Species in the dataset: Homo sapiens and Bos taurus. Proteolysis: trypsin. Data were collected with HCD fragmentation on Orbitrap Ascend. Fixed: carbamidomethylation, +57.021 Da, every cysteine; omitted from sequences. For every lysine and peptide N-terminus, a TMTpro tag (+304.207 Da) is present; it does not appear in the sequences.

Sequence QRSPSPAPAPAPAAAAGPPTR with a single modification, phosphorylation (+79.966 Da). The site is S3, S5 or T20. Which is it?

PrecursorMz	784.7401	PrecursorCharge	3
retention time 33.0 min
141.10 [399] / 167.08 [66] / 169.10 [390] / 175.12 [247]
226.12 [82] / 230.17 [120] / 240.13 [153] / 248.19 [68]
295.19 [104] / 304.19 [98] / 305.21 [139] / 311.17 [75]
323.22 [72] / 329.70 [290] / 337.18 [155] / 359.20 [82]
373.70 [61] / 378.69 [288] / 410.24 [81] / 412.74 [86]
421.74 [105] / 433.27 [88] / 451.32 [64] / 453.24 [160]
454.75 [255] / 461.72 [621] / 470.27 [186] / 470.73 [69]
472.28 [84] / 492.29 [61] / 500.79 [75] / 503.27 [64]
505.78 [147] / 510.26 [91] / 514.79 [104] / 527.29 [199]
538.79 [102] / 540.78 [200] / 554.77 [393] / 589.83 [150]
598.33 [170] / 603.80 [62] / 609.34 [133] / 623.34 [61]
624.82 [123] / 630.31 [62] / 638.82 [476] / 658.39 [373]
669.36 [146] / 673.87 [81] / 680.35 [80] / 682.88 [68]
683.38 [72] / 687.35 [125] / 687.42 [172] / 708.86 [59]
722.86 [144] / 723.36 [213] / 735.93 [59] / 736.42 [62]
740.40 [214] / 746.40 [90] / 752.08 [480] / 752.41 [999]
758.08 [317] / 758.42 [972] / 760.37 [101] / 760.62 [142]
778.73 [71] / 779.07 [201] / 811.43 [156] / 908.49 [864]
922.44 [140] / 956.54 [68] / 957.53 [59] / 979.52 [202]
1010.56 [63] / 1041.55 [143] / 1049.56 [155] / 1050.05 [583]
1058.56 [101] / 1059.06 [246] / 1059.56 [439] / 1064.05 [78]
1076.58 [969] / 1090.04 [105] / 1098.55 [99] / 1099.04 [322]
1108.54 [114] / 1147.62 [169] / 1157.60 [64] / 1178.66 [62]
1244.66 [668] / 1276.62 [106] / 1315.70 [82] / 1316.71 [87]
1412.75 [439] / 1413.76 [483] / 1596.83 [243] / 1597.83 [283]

The site of modification is S3; the peptide is QRS[Phospho]PSPAPAPAPAAAAGPPTR. Take b3 2+ at 378.69 and y18 at 1596.83: this evidence fits S3 and not S5. Placement on S3 fits y10 at 908.49, y12 at 1076.58 and y14 at 1244.66; placement on T20 does not.

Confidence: 99%
Fragment ions:
175.12: y1
470.27: y4
527.29: y5
598.33: y6
669.36: y7
740.40: y8
811.43: y9
908.49: y10
454.75: y10 2+
979.52: y11
1076.58: y12
538.79: y12 2+
1147.62: y13
1244.66: y14
1315.70: y15
1412.75: y16
1596.83: y18
433.27: b1
295.19: b2 2+
378.69: b3 2+
470.73: b5 2+
1108.54: b7
554.77: b7 2+
1276.62: b9
638.82: b9 2+
687.35: b10 2+
722.86: b11 2+
453.24: y4-NH3
510.26: y5-NH3
1058.56: y12-H2O
658.39: b3-H3PO4
329.70: b3-H3PO4 2+
922.44: b5-H2O
421.74: b5-H3PO4 2+
461.72: b5-H2O 2+
1010.56: b7-H3PO4
505.78: b7-H3PO4 2+
1178.66: b9-H3PO4
589.83: b9-H3PO4 2+
630.31: b9-NH3 2+
673.87: b11-H3PO4 2+
752.08: precursor-H3PO4 3+
778.73: precursor-H2O 3+
779.07: precursor-NH3 3+
141.10: int(PA-CO)
169.10: int(PA)
226.12: int(AGP)
240.13: int(APA)
311.17: int(APAA)
337.18: int(PAPA)
305.21: intact tag
723.36: b11 2+ M+1
752.41: precursor-H3PO4 3+ M+1
1316.71: y15 M+1
1413.76: y16 M+1
1597.83: y18 M+1